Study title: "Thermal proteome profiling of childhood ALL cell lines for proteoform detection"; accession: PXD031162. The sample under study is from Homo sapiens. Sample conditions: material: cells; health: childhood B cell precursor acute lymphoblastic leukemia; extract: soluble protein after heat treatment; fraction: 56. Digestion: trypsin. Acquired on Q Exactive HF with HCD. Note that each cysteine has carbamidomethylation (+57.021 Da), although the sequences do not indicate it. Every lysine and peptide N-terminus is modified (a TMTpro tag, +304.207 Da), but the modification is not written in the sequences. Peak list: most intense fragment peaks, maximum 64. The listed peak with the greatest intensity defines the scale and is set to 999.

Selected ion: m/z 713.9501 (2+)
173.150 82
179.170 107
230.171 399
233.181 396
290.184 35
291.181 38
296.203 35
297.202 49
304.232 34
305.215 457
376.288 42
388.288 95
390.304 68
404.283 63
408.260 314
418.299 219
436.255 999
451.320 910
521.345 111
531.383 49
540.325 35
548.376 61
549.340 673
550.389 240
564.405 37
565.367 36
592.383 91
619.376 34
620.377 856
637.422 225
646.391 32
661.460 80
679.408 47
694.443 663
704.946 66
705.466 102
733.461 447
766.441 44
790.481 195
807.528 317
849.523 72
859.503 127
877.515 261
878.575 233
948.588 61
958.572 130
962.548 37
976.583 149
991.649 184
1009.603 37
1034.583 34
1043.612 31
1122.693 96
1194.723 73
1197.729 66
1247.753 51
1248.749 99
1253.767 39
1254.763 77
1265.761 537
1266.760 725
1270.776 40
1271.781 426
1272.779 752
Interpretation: MLALGSVK
Confidence: firm
Mods: only the fixed ones | Mass error: -1.3 ppm | Share of listed intensity explained: 58% | Backbone bonds with an ion: 7 of 7 | Species: Homo sapiens | Precursor neutral mass: 1425.886 Da
Annotation: y1 at 451.320; y2 at 550.389; y3 at 637.422; y4 at 694.443; y5 at 807.528; y7 at 991.649; b1 at 436.255; b2 at 549.340; b3 at 620.377; b4 at 733.461; b5 at 790.481; b6 at 877.515; b7 at 976.583; b6-H2O at 859.503; b7-H2O at 958.572; a1 at 408.260; a2 at 521.345; a3 at 592.383; a4 at 705.466; a6 at 849.523; a7 at 948.588; precursor-H2O^2 at 704.946; tag ion at 305.215